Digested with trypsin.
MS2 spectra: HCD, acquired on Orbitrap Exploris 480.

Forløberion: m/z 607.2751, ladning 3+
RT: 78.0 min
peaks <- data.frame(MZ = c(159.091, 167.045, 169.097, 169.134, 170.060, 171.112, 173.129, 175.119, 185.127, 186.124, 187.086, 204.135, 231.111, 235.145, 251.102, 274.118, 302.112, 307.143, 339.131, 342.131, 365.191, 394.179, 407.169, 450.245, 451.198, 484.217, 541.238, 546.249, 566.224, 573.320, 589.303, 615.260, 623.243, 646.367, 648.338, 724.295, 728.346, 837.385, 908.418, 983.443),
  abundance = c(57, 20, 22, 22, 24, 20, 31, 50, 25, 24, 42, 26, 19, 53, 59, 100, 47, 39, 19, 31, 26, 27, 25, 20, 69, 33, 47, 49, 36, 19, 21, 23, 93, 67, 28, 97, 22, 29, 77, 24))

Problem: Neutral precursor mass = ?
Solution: Applying (m/z − 1.00728) × 3 yields 1818.803 Da.

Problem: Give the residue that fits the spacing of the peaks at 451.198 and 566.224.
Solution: The distance between the peaks is 115.026, which fits the residue mass of asparagine (N) with deamidation, 115.027.

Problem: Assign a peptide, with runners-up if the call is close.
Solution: DWM[+15.9949]LNHVALTGN[+0.9840]GSC[+57.0215]K
Certainty: 90%
Other possibilities: DWMLNH[+15.9949]VALTGN[+0.9840]GSC[+57.0215]K (confidence 5%)

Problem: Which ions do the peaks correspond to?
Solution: 159.091 (imm(W)), 171.112 (int(VA)), 185.127 (int(AL)), 274.118 (a2), 302.112 (b2), 307.143 (y2), 365.191 (int(LNH)), 394.179 (y3), 407.169 (b6++), 451.198 (y4), 566.224 (y5), 623.243 (y6), 724.295 (y7), 837.385 (y8), 908.418 (y9), 983.443 (b8)

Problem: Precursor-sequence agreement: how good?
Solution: Error in ppm: +0.3 (calculated m/z 607.2749).

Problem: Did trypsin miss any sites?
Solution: None.

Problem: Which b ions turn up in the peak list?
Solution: b2, b6 and b8.